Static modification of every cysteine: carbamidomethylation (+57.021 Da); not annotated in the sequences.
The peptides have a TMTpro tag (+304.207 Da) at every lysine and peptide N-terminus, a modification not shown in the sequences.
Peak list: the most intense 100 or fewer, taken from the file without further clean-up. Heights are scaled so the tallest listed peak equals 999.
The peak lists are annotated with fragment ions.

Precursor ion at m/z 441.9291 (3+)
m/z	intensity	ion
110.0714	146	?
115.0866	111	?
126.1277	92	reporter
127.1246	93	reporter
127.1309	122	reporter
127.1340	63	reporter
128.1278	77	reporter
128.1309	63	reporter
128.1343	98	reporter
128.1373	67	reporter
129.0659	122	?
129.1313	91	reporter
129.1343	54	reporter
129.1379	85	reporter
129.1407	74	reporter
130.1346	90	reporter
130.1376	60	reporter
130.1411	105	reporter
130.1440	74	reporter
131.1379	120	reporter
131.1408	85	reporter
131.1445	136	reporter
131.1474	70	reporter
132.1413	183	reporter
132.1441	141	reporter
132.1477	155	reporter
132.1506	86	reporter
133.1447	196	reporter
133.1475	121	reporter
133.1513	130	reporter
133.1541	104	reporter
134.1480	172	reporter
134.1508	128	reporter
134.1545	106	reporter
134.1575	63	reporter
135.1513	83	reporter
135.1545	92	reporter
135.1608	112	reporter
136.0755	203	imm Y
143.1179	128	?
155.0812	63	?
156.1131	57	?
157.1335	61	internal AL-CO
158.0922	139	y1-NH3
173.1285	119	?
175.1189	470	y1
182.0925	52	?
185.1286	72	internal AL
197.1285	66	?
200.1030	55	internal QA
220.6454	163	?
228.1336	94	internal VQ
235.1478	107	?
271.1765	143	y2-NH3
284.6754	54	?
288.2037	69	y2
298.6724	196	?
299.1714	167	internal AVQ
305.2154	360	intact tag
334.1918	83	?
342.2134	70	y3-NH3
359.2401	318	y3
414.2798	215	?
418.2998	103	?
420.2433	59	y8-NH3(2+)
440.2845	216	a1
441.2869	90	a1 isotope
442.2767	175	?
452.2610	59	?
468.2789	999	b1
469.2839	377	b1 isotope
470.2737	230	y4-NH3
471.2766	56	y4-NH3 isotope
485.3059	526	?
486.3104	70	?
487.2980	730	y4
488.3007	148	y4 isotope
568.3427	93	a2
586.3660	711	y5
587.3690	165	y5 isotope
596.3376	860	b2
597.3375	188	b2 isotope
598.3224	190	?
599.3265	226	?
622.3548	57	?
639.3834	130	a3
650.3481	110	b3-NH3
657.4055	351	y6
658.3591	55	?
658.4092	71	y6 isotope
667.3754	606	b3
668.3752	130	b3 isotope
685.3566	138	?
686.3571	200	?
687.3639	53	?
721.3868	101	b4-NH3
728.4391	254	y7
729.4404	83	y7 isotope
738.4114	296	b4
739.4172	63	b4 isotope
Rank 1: YQAAVQALR, probability 99%
Mods: only the fixed ones
Theoretical neutral mass: 1322.7631 Da
Precursor error: +1.8 ppm
Bond coverage: 8 of 8
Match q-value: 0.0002
From protein: Serine hydroxymethyltransferase, cytosolic (SHMT1, P34896)
Residues: 457-465
Species: Homo sapiens
Residues the ladder does not order: none

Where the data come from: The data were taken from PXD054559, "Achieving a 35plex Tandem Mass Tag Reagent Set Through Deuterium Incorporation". The biological material was derived from Homo sapiens. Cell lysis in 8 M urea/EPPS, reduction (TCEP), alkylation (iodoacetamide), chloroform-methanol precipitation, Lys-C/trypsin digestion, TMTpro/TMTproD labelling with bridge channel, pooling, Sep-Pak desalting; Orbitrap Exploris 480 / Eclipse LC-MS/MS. Recorded for this sample: material: cells. Digestion was done with trypsin. Fragmentation by HCD.